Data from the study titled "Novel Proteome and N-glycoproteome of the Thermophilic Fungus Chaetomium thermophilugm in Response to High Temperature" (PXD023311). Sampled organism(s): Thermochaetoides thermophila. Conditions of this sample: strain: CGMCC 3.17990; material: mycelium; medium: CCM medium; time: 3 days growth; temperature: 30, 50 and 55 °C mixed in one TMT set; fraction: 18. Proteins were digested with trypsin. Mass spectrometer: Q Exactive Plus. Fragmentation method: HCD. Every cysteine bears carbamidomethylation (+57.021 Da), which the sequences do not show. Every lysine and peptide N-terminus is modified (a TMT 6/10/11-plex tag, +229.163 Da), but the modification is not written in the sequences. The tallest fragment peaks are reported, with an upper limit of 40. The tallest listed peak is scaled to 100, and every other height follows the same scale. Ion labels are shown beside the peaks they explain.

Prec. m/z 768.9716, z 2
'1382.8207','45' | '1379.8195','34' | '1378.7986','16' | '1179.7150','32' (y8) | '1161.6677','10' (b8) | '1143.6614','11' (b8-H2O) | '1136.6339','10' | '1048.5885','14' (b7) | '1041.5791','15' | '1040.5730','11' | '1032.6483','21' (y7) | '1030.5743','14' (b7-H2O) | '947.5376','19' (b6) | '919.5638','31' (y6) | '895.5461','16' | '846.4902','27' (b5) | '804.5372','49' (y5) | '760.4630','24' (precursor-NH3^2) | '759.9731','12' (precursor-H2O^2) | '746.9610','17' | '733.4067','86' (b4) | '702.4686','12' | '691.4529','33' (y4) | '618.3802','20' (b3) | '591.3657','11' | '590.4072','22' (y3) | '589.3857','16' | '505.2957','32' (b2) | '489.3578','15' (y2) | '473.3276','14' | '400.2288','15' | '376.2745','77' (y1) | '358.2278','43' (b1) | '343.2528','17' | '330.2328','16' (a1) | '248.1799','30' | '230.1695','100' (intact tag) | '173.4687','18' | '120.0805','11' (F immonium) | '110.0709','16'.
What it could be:
#1 QFLDITTIK - 0.99
Modifications: only the fixed ones
Chemical formula: C66[13C]8H123N13[15N]2O19
Mass error: -2.7 ppm
Intensity explained: 70%
Bonds covered: 8 of 8
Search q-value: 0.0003
Observed mass: 1535.929 Da